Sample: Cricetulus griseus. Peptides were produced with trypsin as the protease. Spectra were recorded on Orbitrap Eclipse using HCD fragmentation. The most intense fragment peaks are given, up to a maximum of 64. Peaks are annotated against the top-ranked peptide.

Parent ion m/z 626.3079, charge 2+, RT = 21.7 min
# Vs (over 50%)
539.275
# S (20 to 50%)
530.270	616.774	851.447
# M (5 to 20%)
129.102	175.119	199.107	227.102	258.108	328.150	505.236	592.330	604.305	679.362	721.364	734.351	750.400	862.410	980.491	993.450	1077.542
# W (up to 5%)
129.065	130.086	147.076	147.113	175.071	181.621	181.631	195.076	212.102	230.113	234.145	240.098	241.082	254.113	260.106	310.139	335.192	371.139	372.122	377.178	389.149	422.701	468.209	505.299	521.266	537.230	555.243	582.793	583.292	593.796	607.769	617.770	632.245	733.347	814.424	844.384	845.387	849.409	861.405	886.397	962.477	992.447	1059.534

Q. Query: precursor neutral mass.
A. 1250.601 Da [(m/z − 1.00728) × 2].

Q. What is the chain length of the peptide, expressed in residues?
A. 13 residues long.

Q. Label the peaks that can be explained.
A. y1 = 147.11, y2 = 234.15, y3 = 335.19, y5 = 505.30, y6 = 592.33, y7 = 679.36, y8 = 750.40, y9 = 851.45, y10 = 980.49, y11 = 1077.54, y11++ = 539.28, y12++ = 582.79, b2 = 175.07, y1-H2O = 129.10, y1-NH3 = 130.09, y10-H2O = 962.48, y11-H2O = 1059.53, y11-H2O++ = 530.27, b3-H2O = 254.11, b6-H2O = 555.24, a2 = 147.08, PE-CO internal = 199.11, PE internal = 227.10, PET-H2O internal = 310.14, PET internal = 328.15, y12++ 13C = 583.29

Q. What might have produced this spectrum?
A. SSPETASSGLTSK [99%]

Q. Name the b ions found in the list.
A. b2.

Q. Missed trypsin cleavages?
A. No, none.

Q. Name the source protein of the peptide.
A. CDKN2A-interacting protein isoform X3 (Cdkn2aip, A0A9J7EYW8), residues 298 to 310 (other genes whose proteins hold it: 2).